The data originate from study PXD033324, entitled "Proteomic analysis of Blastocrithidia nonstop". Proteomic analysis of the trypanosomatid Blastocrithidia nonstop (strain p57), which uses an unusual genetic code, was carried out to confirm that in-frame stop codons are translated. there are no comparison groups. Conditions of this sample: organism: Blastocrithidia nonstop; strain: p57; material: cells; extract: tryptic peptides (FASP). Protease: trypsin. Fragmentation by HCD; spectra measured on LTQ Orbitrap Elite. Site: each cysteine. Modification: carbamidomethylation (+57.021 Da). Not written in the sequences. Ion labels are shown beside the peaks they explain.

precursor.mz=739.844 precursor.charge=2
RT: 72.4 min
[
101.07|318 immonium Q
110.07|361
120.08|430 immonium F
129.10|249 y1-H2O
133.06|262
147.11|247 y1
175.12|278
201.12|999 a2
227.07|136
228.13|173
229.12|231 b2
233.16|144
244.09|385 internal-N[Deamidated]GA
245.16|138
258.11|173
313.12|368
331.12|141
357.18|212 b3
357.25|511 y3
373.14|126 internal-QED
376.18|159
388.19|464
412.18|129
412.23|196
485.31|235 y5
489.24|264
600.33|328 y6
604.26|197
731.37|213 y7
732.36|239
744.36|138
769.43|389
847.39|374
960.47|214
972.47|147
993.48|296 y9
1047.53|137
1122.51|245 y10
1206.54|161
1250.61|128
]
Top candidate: DLQEDFMN[Deamidated]GAPLK
Confidence: secure
Chemical formula: C64H99N15O23S
Intensity explained: 48%
Cleavages seen: 8 of 12
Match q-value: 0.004